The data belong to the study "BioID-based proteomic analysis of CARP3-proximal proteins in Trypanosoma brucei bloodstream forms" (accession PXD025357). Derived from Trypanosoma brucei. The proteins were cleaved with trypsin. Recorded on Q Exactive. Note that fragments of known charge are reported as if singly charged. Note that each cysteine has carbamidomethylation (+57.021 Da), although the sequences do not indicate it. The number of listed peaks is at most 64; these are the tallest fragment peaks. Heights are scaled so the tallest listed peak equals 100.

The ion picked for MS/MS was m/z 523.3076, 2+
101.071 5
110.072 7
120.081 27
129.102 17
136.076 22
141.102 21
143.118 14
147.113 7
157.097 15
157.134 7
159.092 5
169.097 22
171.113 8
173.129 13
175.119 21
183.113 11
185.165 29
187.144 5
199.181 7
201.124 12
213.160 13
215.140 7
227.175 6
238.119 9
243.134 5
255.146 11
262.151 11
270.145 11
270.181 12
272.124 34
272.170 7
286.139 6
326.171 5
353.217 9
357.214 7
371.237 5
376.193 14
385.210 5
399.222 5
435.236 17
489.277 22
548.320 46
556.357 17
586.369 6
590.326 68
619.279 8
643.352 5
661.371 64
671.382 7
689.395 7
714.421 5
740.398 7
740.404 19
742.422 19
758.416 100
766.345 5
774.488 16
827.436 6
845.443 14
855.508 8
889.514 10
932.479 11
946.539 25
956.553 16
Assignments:
y1 +R 175.119
y2 +P 272.170
y3 +Y 435.236
y4 +I 548.320
y6 +LL 774.488
y7 +D 889.514
y8 +G 946.539
b2 +VG 157.097
b3 +D 272.124
b4 +L 385.210
y2-NH3 255.146
a2 129.102
a4 357.214
internal-GDL 286.139
internal-GDLL 399.222
immonium Y 136.076
Peptide: VGDLLIYPR
Confidence: 99%
Elemental formula: C49H80N12O13
Mass error: +3.7 ppm
Bond coverage: 8 of 8
Residues whose order the peaks leave open: none